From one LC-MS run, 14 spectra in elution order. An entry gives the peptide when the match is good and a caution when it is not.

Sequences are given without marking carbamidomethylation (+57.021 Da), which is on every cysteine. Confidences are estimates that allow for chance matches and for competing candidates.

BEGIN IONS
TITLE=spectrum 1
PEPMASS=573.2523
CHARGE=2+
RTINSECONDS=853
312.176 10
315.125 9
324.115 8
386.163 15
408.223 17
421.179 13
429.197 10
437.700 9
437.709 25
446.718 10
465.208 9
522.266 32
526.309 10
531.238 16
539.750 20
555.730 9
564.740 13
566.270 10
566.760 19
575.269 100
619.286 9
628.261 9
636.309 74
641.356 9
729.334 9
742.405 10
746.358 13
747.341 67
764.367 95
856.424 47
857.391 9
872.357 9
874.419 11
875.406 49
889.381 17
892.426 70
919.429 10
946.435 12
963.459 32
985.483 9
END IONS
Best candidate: CEDTNLTHR (0.90)
Modifications: only the fixed ones
Protein: Adenylate kinase (adk, A0ABY6HNS1)
Fragment matches: [(312.18, "y2"), (526.31, "y4"), (564.74, "prec-NH3^2"), (856.42, "y7"), (985.48, "y8")]

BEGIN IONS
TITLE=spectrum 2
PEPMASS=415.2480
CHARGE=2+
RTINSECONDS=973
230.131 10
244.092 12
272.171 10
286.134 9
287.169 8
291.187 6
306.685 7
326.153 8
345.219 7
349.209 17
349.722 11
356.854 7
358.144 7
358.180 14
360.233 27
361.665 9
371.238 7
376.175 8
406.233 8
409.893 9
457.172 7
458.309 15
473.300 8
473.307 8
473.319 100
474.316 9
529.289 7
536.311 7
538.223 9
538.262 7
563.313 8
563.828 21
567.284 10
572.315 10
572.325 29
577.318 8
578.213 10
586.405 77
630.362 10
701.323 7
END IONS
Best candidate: GGEILGRK (0.40)
Fragment matches: [(244.09, "b3"), (360.23, "y3"), (473.32, "y4"), (586.41, "y5")]

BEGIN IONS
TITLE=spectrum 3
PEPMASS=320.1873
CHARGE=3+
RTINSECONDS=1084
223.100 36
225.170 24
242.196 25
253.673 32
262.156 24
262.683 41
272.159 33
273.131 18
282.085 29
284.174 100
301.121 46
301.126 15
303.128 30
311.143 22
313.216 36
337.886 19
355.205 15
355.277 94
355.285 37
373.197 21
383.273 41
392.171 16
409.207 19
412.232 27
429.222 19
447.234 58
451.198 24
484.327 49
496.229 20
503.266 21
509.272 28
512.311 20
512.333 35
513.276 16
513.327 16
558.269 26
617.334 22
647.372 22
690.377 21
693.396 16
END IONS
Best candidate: unidentified

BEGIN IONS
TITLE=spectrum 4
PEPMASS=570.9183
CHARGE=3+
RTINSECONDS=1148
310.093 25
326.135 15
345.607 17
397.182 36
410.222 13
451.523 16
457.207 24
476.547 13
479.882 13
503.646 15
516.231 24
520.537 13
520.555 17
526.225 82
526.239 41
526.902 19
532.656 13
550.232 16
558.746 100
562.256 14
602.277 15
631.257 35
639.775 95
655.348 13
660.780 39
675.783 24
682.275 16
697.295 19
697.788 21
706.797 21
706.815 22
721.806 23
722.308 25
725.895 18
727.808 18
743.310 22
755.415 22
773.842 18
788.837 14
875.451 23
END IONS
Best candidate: no reliable match

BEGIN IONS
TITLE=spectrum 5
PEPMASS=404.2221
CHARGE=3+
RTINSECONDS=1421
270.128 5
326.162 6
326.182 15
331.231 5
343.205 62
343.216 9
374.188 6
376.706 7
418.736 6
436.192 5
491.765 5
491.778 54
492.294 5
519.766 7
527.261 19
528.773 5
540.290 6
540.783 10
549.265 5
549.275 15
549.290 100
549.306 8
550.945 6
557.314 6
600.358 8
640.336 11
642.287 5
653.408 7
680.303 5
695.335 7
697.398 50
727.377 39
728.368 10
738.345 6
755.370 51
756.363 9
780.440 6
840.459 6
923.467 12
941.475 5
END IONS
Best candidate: not identified

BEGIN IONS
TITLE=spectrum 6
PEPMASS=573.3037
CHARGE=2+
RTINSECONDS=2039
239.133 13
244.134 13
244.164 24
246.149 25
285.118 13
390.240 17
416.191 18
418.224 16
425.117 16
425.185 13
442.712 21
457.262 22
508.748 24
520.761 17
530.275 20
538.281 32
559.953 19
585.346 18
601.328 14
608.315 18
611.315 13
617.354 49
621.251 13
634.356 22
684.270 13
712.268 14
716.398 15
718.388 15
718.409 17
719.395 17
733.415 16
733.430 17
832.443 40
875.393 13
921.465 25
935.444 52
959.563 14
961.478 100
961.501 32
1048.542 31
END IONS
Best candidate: ALENTDLEIK (0.85)
Modifications: none
Protein: RNA polymerase-associated protein RapA (NEF87_000478, A0ABY6HLL0)
Fragment matches: [(617.35, "y5"), (718.39, "y6"), (832.44, "y7"), (961.48, "y8")]

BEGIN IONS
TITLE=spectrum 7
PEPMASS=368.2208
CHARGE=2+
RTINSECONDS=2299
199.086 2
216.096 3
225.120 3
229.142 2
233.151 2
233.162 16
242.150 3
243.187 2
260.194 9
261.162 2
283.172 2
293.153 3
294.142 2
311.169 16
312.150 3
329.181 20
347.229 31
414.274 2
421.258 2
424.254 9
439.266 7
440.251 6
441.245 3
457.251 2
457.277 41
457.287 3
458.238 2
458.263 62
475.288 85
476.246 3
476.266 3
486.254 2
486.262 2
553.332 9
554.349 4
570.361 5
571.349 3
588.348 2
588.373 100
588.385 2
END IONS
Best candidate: no reliable match

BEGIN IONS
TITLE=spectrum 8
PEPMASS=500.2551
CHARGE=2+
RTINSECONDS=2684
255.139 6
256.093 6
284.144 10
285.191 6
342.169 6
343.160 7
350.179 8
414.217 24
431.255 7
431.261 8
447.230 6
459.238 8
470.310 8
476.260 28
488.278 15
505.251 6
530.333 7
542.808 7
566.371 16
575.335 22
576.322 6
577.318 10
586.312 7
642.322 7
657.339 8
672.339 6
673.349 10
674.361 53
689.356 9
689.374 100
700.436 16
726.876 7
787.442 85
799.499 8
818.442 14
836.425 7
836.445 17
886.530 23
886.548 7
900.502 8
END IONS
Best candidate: YFNVFGPR (0.90)
Modifications: none
Protein: GDP-mannose 4,6-dehydratase (NEF87_004317, A0ABY6HWY8)
Fragment matches: [(459.24, "y4-NH3"), (476.26, "y4"), (575.34, "y5"), (672.34, "y6-NH3"), (689.37, "y6"), (836.45, "y7")]

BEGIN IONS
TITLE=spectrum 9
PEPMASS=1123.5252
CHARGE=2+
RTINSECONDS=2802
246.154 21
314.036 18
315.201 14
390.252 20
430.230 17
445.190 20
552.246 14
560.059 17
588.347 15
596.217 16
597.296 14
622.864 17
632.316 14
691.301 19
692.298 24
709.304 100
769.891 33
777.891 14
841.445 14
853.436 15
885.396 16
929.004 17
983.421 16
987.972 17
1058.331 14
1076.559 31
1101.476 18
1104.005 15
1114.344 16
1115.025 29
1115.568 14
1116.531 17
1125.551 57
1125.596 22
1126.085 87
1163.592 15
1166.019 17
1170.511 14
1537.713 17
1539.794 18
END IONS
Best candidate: STYEDLPYNSGMGSNGLTLAR (0.90)
Modifications: none
Protein: Phosphoribosylformylglycinamidine cyclo-ligase (NEF87_003997, A0ABY6HXX3)
Fragment matches: [(246.15, "y2"), (596.22, "b5"), (691.30, "b6-H2O"), (709.30, "b6"), (1076.56, "y11"), (1115.03, "prec-NH3^2"), (1163.59, "y12"), (1170.51, "b10"), (1537.71, "y15")]

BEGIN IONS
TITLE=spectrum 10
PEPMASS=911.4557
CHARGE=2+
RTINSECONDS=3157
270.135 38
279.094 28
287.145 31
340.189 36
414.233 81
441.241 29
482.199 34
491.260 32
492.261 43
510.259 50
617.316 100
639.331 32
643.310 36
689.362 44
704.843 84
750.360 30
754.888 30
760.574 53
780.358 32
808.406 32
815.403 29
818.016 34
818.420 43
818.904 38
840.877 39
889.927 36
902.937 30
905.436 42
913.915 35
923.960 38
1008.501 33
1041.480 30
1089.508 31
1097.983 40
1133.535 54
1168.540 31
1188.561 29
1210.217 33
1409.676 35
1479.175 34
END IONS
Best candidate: SVNILQCGGGFPTWTGK (0.90)
Modifications: only the fixed ones
Protein: TIGR04076 family protein (NEF87_003159, A0ABY6HWN8)
Fragment matches: [(414.23, "b4"), (491.26, "y4"), (689.36, "y6"), (704.84, "y13^2"), (815.40, "b7"), (818.42, "y7-H2O"), (902.94, "prec-NH3^2"), (1133.54, "b11")]

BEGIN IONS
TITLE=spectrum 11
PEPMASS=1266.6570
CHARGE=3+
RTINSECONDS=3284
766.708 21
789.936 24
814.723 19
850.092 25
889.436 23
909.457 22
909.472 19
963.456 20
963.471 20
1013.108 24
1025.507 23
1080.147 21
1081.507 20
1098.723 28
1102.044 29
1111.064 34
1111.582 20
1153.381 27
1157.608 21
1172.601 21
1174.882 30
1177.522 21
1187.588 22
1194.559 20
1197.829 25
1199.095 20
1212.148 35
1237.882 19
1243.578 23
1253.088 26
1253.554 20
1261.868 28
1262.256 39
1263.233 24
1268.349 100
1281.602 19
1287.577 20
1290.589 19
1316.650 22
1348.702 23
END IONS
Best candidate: no confident match

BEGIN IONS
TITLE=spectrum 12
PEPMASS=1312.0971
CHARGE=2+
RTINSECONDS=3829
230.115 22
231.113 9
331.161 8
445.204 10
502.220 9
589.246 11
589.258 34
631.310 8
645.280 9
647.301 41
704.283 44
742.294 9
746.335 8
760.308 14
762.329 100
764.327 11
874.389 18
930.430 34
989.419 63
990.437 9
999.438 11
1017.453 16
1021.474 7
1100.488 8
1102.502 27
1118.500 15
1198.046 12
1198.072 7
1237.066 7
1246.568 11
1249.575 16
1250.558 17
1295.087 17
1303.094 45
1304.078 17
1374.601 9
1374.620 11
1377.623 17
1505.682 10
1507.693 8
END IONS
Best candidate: [+42.0106]-MTENPYNQKTQKEIDQDQNEK (0.30)
Fragment matches: [(760.31, "b6-H2O"), (1100.49, "y9-H2O"), (1118.50, "y9"), (1246.57, "y10"), (1249.58, "b10"), (1303.09, "prec-H2O^2"), (1377.62, "b11"), (1505.68, "b12")]

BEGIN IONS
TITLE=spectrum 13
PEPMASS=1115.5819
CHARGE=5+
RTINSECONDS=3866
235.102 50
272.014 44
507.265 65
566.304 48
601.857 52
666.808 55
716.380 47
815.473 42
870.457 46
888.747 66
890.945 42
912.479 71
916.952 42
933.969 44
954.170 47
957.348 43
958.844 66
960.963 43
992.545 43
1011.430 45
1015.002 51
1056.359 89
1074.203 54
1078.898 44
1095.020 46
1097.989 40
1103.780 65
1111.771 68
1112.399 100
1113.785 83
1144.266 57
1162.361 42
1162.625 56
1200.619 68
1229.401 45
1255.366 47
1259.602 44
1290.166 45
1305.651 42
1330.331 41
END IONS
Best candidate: unknown

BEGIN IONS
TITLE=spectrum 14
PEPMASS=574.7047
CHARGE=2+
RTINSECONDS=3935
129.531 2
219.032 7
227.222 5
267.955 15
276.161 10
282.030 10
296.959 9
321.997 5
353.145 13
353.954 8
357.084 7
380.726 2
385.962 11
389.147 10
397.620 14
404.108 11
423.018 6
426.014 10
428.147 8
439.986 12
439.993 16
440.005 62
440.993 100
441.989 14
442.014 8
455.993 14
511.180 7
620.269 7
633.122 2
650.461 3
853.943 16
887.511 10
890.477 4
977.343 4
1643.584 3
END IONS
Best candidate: no confident match

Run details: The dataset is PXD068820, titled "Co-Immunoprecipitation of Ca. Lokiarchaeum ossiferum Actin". Origin (species): Candidatus Lokiarchaeum ossiferum. Digestion: trypsin. Measured on timsTOF HT.